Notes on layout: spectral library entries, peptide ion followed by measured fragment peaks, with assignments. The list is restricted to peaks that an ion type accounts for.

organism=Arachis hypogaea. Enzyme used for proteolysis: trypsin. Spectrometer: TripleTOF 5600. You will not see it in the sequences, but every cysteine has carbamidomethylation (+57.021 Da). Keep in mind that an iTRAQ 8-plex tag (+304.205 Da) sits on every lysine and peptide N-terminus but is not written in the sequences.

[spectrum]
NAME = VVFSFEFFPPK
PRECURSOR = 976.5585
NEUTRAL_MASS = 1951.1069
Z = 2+
m/z         norm. int.  label
===================================
376.289     90          a1+
404.280     465         b1+
451.321     328         y1+
503.354     189         b2+
548.369     301         y2+
622.416     57          a3+
645.418     999         y3+
650.416     260         b3+
719.437     57          b4-H2O+
737.437     76          b4+
792.506     61          y4+
884.536     59          b5+
1013.556    115         b6+
1068.598    63          y6+
1160.629    169         b7+
1215.683    65          y7+
1279.699    115         a8+
1302.707    53          y8+
1307.701    285         b8+
Assignment confidence: 0.99

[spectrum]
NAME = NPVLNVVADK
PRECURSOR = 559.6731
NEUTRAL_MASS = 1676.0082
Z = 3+
m/z         norm. int.  label
===================================
305.211     207         cleaved tag
327.201     35          VLN internal
391.258     71          a1+
418.256     43          y5++
419.252     999         b1+
424.255     32          PVLN internal
451.314     513         y1+
516.317     65          b2+
566.346     97          y2+
587.383     67          a3+
615.381     42          b3+
620.352     36          y3-NH3+
637.388     277         y3+
728.459     36          b4+
736.449     62          y4+
842.504     158         b5+
941.578     75          b6+
Assignment confidence: 0.99